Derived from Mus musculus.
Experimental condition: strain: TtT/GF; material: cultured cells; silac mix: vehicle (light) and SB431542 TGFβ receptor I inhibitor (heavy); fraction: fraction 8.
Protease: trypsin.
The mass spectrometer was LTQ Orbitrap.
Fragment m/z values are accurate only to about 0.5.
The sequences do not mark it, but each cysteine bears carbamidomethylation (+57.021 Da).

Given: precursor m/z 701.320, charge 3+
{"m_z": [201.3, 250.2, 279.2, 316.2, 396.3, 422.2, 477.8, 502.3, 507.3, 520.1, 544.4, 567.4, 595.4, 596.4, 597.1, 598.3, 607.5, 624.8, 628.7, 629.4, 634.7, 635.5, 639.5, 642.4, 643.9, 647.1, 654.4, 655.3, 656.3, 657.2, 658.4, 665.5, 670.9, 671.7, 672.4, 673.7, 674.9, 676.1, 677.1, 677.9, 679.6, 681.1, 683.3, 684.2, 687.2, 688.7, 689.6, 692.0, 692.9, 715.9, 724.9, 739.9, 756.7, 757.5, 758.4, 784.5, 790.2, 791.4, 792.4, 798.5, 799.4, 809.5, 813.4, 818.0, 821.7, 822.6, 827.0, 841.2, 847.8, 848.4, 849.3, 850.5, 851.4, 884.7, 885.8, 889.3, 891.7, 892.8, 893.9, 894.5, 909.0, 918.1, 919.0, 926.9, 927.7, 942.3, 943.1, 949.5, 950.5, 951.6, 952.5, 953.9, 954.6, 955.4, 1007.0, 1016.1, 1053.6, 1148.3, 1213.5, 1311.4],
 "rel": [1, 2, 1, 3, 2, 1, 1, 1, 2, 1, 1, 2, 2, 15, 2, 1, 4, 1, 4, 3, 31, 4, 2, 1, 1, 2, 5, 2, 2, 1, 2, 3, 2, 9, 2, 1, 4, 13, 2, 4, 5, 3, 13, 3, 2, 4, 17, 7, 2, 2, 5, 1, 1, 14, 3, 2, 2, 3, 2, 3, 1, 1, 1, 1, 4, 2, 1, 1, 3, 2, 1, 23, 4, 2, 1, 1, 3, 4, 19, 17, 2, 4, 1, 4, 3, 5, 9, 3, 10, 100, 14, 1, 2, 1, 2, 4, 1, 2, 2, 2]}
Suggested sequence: AEDSGEYHCVYHFVSAPK[Label:13C(6)]
Conf.: 0.99
Modified residues: a heavy SILAC label on K18
Formula: C87[13C]6H130N24O30S
Monoisotopic mass: 2100.9307 Da
Share of listed intensity explained: 52%
Bonds covered: 12 of 17
Species: Mus musculus
Measured neutral mass: 2100.938 Da
Peak identities:
- y16(2+), 951.6
- y16(3+), 634.7
- y14(2+), 850.5
- y15(2+), 893.9
- y15(3+), 596.4
- y12(2+), 757.5
- y11(2+), 676.1
- y17-H2O(3+), 671.7
- y6, 654.4
- b12(2+), 724.9
- b16(2+), 926.9
- y10(2+), 607.5
- y17(2+), 1016.1
- y7, 791.4
- b13(2+), 798.5
- b3, 316.2
- b14(2+), 847.8
- y10, 1213.5
- y6 isotope, 655.3
- y7 isotope, 792.4